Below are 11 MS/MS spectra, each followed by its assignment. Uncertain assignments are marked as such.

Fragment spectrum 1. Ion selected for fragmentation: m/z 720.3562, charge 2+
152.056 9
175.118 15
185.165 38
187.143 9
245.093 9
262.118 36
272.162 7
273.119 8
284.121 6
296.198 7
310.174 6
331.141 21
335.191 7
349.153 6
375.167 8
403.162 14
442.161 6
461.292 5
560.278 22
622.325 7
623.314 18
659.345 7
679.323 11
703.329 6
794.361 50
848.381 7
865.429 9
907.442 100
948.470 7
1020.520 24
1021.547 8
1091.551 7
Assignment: FNSAILN[Deamidated]NTETSK
Confidence: high
Not ruled out: FNSAILNN[Deamidated]TETSK (very low)
Same sequence; the site is what is uncertain.
Matched peaks for the first candidate:
245.093 b2-NH3
262.118 b2
272.162 int. SAI
273.119 int. NSA
331.141 b3-H2O
335.191 y3
349.153 b3
403.162 b4-NH3
679.323 y6
794.361 y7
907.442 y8
1020.520 y9
1091.551 y10

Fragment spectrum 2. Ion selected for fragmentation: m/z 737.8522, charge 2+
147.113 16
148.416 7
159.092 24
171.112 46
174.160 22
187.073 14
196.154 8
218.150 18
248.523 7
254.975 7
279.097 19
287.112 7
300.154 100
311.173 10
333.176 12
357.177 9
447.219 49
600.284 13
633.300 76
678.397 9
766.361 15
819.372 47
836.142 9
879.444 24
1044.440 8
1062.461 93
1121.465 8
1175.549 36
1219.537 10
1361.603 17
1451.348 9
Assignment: LGELS[Formyl]QWWNDAK
Confidence: high
Matched peaks:
147.113 y1
159.092 imm. W
171.112 b2
187.073 int. GE
218.150 y2
300.154 b3
333.176 y3
357.177 int. LS[Formyl]Q
447.219 y4
633.300 y5
819.372 y6
1044.440 y8-H2O
1062.461 y8
1175.549 y9
1361.603 y11

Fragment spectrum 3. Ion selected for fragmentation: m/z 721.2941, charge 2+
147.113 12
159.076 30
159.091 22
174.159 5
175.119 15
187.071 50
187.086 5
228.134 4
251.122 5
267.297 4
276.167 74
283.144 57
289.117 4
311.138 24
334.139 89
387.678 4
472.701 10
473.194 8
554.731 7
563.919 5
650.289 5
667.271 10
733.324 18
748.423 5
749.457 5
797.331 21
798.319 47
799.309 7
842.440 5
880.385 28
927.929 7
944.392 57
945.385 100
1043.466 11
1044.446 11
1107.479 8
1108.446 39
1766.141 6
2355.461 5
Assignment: GEFYFMEM[Oxidation]N[Deamidated]TR
Confidence: high
Not ruled out: GEFYFM[Oxidation]EMN[Deamidated]TR (very low)
Same sequence; the site is what is uncertain.
Matched peaks for the first candidate:
159.076 a2
175.119 y1
187.071 b2
276.167 y2
283.144 int. FY-CO
311.138 int. FY
334.139 b3
473.194 y7²⁺
554.731 y8²⁺
667.271 y5
798.319 y6
945.385 y7
1044.446 y8-CH4SO
1108.446 y8

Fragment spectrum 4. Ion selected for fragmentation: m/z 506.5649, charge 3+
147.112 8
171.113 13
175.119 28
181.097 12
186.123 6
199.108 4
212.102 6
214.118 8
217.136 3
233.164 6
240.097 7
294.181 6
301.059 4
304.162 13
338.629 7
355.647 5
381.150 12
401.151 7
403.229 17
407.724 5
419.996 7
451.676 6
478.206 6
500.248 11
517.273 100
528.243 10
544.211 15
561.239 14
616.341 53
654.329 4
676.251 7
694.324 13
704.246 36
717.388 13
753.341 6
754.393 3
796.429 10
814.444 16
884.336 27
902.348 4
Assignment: N[Deamidated]QHYC[Carbamidomethyl]PTVNVER
Confidence: high
Not ruled out: NQ[Deamidated]HYC[Carbamidomethyl]PTVNVER (very low)
Same sequence; the site is what is uncertain.
Matched peaks for the first candidate:
171.113 int. PT-CO
175.119 y1
181.097 int. PT-H2O
186.123 int. VN-CO
199.108 int. PT
214.118 int. VN
304.162 y2
381.150 b3
401.151 b6²⁺
403.229 y3
407.724 y7²⁺
451.676 b7²⁺
500.248 y4-NH3
517.273 y4
544.211 b4
616.341 y5
676.251 a5
704.246 b5
717.388 y6
796.429 y7-H2O
814.444 y7
884.336 b7-H2O
902.348 b7

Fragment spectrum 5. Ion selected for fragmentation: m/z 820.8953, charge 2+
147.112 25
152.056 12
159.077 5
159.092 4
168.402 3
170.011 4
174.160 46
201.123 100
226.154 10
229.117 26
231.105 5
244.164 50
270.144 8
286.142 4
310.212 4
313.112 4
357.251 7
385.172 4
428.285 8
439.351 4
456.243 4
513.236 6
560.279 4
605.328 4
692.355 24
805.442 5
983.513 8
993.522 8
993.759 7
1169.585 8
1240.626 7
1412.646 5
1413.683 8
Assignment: DIGDAS[Formyl]AYTQYALPK
Confidence: high
Matched peaks:
147.112 y1
201.123 a2
226.154 y2-H2O
229.117 b2
244.164 y2
286.142 b3
357.251 y3
428.285 y4
983.513 y8
1169.585 y10
1240.626 y11
1412.646 y13

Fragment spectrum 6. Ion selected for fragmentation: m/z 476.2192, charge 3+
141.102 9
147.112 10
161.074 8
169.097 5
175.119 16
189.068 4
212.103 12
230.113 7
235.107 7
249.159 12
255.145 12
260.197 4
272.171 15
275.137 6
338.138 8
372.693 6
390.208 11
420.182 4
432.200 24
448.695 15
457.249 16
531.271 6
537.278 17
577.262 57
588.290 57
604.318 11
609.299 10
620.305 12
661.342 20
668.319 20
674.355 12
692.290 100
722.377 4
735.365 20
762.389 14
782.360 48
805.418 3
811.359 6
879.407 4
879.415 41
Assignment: WRD[Dehydrated]HDFGVC[Carbamidomethyl]PR
Confidence: moderate
Not ruled out: WRDHD[Dehydrated]FGVC[Carbamidomethyl]PR (very low)
Same sequence; the site is what is uncertain.
Matched peaks for the first candidate:
175.119 y1
255.145 y2-NH3
272.171 y2
338.138 b5-NH3²⁺
420.182 b6²⁺
432.200 y3
448.695 b7²⁺
531.271 y4
577.262 b4
588.290 y5
692.290 b5
735.365 y6

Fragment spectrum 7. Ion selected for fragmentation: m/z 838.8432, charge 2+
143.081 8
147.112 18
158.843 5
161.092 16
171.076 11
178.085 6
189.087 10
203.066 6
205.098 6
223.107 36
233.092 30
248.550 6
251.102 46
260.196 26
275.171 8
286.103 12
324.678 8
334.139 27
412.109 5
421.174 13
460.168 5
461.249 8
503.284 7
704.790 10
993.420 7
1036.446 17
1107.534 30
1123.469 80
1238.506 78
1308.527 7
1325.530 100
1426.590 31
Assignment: YSTSDSSDS[Formyl]SENELK
Confidence: very low
Not ruled out: YSTSDSSDSS[Formyl]ENELK (very low); YSTSDSS[Formyl]DSSENELK (very low)
Same sequence; the site is what is uncertain.
Matched peaks for the first candidate:
147.112 y1
161.092 int. ST-CO
171.076 int. ST-H2O
189.087 int. ST
203.066 int. SD
223.107 a2
233.092 b2-H2O
251.102 b2
260.196 y2
334.139 b3-H2O
421.174 b4-H2O
460.168 int. SENE
503.284 y4
704.790 y13-H2O²⁺
1036.446 y9
1123.469 y10
1238.506 y11
1308.527 y12-NH3
1325.530 y12
1426.590 y13

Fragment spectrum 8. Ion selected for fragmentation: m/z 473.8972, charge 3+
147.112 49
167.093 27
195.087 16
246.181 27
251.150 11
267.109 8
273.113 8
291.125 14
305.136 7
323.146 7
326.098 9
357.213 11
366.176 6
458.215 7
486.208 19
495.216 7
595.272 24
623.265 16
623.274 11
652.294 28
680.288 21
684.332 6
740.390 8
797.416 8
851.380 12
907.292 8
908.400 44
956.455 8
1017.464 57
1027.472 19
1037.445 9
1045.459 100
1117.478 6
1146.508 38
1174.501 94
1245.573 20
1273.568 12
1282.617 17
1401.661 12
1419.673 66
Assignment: HGQYHLDH[Carbamidomethyl]EVK
Confidence: moderate
Matched peaks:
147.112 y1
167.093 a2
195.087 b2
246.181 y2
251.150 int. HL
305.136 b3-H2O
323.146 b3
357.213 y3-H2O
366.176 int. HLD
458.215 a4
486.208 b4
595.272 a5
623.265 b5
684.332 y5
797.416 y6
851.380 b7
1017.464 a8
1045.459 b8
1146.508 a9
1174.501 b9
1245.573 a10
1273.568 b10
1282.617 y10
1419.673 precursor

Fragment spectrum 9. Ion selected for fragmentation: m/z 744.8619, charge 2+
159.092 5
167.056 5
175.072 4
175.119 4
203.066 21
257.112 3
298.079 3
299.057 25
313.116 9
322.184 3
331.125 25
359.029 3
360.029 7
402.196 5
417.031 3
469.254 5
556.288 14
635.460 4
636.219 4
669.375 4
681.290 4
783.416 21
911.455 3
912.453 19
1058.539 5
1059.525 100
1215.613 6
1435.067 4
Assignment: SDAGVFQ[Deamidated]NLSFFR
Confidence: very high
Matched peaks:
175.072 a2
175.119 y1
203.066 b2
313.116 b4-H2O
322.184 y2
331.125 b4
469.254 y3
556.288 y4
669.375 y5
783.416 y6
912.453 y7
1059.525 y8
1215.613 y10

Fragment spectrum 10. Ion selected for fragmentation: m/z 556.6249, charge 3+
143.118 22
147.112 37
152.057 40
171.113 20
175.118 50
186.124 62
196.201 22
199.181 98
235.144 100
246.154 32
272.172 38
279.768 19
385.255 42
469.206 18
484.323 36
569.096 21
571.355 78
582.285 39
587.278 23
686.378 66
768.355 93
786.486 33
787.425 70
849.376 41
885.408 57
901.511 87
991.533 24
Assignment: KGD[Dehydrated]GEIEGLTDSVLPR
Confidence: moderate
Not ruled out: KGDGE[Dehydrated]IEGLTDSVLPR (very low)
Same sequence; the site is what is uncertain.
Matched peaks for the first candidate:
143.118 int. GL-CO
171.113 int. GL
175.118 y1
186.124 b2
272.172 y2
385.255 y3
469.206 b5
484.323 y4
571.355 y5
582.285 b6
686.378 y6
768.355 b8
787.425 y7

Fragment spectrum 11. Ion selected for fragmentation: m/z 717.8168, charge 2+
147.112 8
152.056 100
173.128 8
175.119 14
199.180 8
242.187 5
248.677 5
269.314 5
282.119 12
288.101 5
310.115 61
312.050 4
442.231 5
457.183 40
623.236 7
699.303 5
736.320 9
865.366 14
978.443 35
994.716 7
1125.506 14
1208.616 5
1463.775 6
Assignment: [Formyl]-GSHFIELC[Carbamidomethyl]C[Carbamidomethyl]QR
Confidence: low
Not ruled out: GS[Formyl]HFIELC[Carbamidomethyl]C[Carbamidomethyl]QR (very low)
Same sequence; the site is what is uncertain.
Matched peaks for the first candidate:
175.119 y1
282.119 a3
310.115 b3
457.183 b4
623.236 y4
699.303 b6
736.320 y5
865.366 y6
978.443 y7
1125.506 y8

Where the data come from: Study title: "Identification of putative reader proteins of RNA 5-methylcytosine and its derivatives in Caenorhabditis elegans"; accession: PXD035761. This one is from Caenorhabditis elegans. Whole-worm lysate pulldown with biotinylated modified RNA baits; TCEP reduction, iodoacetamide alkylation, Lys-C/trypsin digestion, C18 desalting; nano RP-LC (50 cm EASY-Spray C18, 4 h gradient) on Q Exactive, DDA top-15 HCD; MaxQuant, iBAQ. Digestion enzyme: trypsin. Acquisition instrument: Q Exactive. Where isotope peaks gave a fragment's charge, it was converted to its singly charged m/z.